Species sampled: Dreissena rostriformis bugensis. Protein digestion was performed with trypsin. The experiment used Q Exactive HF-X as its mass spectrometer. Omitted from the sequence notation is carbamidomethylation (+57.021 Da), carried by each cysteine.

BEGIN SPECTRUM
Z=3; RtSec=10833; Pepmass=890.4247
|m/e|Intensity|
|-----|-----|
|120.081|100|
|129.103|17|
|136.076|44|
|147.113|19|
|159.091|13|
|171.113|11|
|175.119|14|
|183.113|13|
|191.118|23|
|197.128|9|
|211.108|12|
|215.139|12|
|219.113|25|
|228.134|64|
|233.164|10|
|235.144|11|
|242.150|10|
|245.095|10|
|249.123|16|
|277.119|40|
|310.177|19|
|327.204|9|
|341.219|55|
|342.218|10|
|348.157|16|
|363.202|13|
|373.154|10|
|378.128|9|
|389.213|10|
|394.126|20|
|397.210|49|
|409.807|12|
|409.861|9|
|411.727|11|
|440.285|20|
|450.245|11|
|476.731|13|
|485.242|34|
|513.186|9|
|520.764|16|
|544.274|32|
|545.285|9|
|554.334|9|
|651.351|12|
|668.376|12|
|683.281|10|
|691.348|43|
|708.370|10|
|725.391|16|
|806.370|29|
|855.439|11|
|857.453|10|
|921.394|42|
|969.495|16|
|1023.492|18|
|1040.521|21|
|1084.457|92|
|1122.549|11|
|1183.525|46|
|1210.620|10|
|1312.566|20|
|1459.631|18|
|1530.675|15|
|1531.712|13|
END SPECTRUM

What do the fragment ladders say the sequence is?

The precursor sits at m/z 890.4247 with charge 3+, so the neutral mass is 2668.252 Da.

y-ion ladder, read starting at the C-terminus, from H2O plus a proton (19.018):
y1 147.113: +128.095 = K
y2 310.177: +163.064 = Y
y3 397.210: +87.033 = S
y4 544.274: +147.064 = F
y5 691.348: +147.074 = F
y6 806.370: +115.022 = D
y7 921.394: +115.024 = D
y8 1084.457: +163.063 = Y
y9 1183.525: +99.068 = V
y10 1312.566: +129.041 = E
y11 1459.631: +147.065 = F
y12 1530.675: +71.044 = A
Spacing between the final y ion and MH+: 1138.58 = a gap of unknown composition

b series, read from the N-terminus, beginning at a proton (1.007):
b2 228.134: +227.127 = maybe A + R, or L/I + N, or Q + V; order not shown
b3 341.219: +113.085 = L/I
b4 440.285: +99.066 = V
b5 554.334: +114.049 = N
b6 668.376: +114.042 = N
b7 725.391: +57.015 = G
b9 969.495: +244.104 = maybe F + P, or M(+15.99) + P; order not shown
b10 1040.521: +71.026 = A
b12 1210.620: +170.099 = maybe A + V, or G + L/I; order not shown

b 1040.521 plus y 1530.675 differs from the neutral mass plus two protons by 99.07 = V

Combined: <227.127>LVNNG<244.104>AVAFEVYDDFFSYK. These steps give only the mass of each gap. L = Leu or Ile.

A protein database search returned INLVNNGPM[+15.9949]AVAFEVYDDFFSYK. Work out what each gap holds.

Gap 227.127 -> IN (227.127)
Gap 244.104 -> PM[+15.9949] (244.088)
The peptide's calculated mass is 2668.252 Da.

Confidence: 99%
Identified fragments:
  147.113 y1
  310.177 y2
  397.210 y3
  544.274 y4
  691.348 y5
  806.370 y6
  921.394 y7
  1084.457 y8
  1183.525 y9
  1312.566 y10
  1459.631 y11
  1530.675 y12
  228.134 b2
  341.219 b3
  440.285 b4
  554.334 b5
  668.376 b6
  725.391 b7
  969.495 b9
  1040.521 b10
  1210.620 b12
  129.103 y1-H2O
  211.108 b2-NH3
  651.351 b6-NH3
  708.370 b7-NH3
  1023.492 b10-NH3
  1122.549 b11-NH3
  171.113 int(AV)
  191.118 int(AF-CO)
  219.113 int(AF)
  242.150 int(AVA)
  245.095 int(PM[+15.9949])
  249.123 int(FE-CO)
  277.119 int(FE)
  327.204 int(NLV)
  348.157 int(AFE)
  373.154 int(GPM[+15.9949]A)
  378.128 int(DDF)
  394.126 int(YDD)
  120.081 immonium F
  136.076 immonium Y